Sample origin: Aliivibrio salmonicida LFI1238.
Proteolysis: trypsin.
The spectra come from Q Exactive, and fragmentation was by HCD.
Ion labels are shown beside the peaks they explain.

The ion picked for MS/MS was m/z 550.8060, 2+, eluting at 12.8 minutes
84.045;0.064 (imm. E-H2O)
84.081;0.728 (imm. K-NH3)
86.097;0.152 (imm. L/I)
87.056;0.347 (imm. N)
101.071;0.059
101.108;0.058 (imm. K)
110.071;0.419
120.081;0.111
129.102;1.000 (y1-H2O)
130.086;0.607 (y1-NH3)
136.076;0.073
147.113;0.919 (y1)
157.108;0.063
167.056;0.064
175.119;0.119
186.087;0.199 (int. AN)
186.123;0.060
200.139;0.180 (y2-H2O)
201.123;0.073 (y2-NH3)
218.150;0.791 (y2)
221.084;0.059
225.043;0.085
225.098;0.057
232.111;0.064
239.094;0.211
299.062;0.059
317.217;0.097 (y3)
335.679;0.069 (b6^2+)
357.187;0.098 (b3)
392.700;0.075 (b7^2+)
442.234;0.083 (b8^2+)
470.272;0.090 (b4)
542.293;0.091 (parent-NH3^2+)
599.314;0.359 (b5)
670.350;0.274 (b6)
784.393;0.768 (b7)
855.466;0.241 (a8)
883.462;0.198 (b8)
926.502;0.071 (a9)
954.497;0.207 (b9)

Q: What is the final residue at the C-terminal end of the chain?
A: It is lysine (K).

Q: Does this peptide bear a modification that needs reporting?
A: No.

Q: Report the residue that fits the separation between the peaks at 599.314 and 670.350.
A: Difference 71.036, in line with alanine (A) (residue mass 71.037).

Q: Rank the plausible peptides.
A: RAELEANVAK
Confidence: firm
Also possible: n/a

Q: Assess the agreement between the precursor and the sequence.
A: Expected m/z 550.8066; deviation -1.0 ppm.